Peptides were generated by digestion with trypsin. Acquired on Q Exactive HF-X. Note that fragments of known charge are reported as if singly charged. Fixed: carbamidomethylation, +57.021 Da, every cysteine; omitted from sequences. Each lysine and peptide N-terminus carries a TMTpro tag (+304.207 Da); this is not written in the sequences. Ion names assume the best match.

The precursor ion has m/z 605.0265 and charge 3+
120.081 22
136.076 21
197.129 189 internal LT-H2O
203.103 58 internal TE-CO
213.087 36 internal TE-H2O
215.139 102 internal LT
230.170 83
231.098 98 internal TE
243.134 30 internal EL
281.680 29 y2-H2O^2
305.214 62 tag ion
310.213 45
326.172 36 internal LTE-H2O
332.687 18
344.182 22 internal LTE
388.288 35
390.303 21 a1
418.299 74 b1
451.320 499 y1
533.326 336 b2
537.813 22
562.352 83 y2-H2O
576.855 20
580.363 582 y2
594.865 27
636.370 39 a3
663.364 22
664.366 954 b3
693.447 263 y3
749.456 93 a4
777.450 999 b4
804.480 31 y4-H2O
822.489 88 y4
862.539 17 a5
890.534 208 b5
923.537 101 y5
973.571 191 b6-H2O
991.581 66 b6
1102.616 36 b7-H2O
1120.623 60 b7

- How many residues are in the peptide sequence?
  A total of 10 residues.

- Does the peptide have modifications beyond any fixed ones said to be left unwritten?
  None.

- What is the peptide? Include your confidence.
  - LDMILTELEK [high]

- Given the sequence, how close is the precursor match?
  The error is +0.7 ppm, given a calculated m/z of 605.0261.

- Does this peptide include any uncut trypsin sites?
  None present.

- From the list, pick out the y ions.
  y1, y2, y3, y4 and y5.